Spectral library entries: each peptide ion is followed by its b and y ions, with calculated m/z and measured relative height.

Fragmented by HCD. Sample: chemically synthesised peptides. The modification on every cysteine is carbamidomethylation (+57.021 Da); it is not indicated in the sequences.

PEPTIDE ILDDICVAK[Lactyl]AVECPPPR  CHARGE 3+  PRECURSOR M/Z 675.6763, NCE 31
<pre>
1) 175.119  81 = y1
2) 227.175  24 = b2
3) 233.642  36 = y4^2
4) 342.202  17 = b3
5) 369.224  26 = y3
6) 427.713  1 = y7^2
7) 457.229  29 = b4
8) 466.277  100 = y4
9) 563.290  2 = y9^2
10) 570.313  18 = b5
11) 780.376  2 = b13^2
12) 829.412  16 = b7
13) 842.413  12 = y14^2
14) 877.429  6 = b15^2
15) 925.456  11 = y8
16) 956.469  13 = y16^2
17) 1100.566  4 = b9
18) 1125.572  9 = y9
19) 1295.678  2 = y11
20) 1656.797  1 = b14
</pre>

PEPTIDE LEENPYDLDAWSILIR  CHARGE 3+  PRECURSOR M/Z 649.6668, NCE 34
<pre>
1) 175.119  39 = y1
2) 243.134  26 = b2
3) 288.203  14 = y2
4) 372.177  7 = b3
5) 401.287  24 = y3
6) 486.219  14 = b4
7) 514.371  30 = y4
8) 601.403  100 = y5
9) 787.482  45 = y6
10) 858.520  25 = y7
11) 861.362  15 = b7
12) 973.547  22 = y8
13) 1160.511  7 = b10
</pre>

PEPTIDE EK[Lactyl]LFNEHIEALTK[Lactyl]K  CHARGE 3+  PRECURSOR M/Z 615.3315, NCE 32
<pre>
1) 147.113  41 = y1
2) 222.129  5 = b3^2
3) 330.166  33 = b2
4) 347.229  42 = y2
5) 417.206  14 = b6^2
6) 443.250  13 = b3
7) 448.277  35 = y3
8) 485.735  7 = b7^2
9) 506.295  26 = y8^2
10) 542.277  1 = b8^2
11) 561.361  13 = y4
12) 570.817  7 = y9^2
13) 606.798  5 = b9^2
14) 627.838  42 = y10^2
15) 632.398  22 = y5
16) 642.317  13 = b10^2
17) 701.372  100 = y11^2
18) 704.361  5 = b5
19) 757.914  80 = y12^2
20) 761.440  36 = y6
21) 833.404  3 = b6
22) 857.972  4 = y13^2
23) 874.524  47 = y7
24) 970.463  1 = b7
25) 1011.583  15 = y8
26) 1140.626  6 = y9
27) 1212.589  2 = b9
28) 1254.669  9 = y10
29) 1497.758  1 = b12
</pre>

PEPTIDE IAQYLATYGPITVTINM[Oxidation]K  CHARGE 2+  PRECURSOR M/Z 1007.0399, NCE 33
<pre>
1) 147.113  18 = y1
2) 185.128  29 = b2
3) 294.148  20 = y2
4) 313.187  100 = b3
5) 408.191  61 = y3
6) 476.250  77 = b4
7) 521.275  24 = y4
8) 589.334  26 = b5
9) 622.323  75 = y5
10) 660.372  19 = b6
11) 721.391  17 = y6
12) 822.439  31 = y7
13) 1032.576  31 = y9
14) 1089.597  98 = y10
15) 1252.661  44 = y11
16) 1353.708  47 = y12
17) 1424.745  26 = y13
18) 1537.829  12 = y14
</pre>

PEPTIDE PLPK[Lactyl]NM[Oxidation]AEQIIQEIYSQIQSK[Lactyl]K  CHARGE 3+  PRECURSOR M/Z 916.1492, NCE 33
<pre>
1) 147.113  31 = y1
2) 211.144  57 = b2
3) 347.229  21 = y2
4) 434.261  29 = y3
5) 485.239  10 = b8^2
6) 527.282  11 = y8^2
7) 562.320  34 = y4
8) 675.404  22 = y5
9) 803.462  14 = y6
10) 890.494  36 = y7
11) 1053.557  100 = y8
12) 1166.642  26 = y9
13) 1295.684  22 = y10
14) 1423.743  21 = y11
15) 1536.827  14 = y12
</pre>

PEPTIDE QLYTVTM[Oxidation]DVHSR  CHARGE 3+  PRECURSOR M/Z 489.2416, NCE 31
<pre>
1) 175.119  100 = y1
2) 200.109  12 = y3^2
3) 242.150  19 = b2
4) 249.643  12 = y4^2
5) 262.151  55 = y2
6) 380.674  19 = y6^2
7) 399.210  91 = y3
8) 405.213  22 = b3
9) 431.198  62 = y7^2
10) 480.732  74 = y8^2
11) 498.278  24 = y4
12) 506.261  1 = b4
13) 531.256  43 = y9^2
14) 612.788  27 = y10^2
15) 613.305  69 = y5
16) 706.377  14 = b6
17) 760.341  20 = y6
18) 861.388  58 = y7
19) 960.457  24 = y8
20) 1204.567  1 = b10
</pre>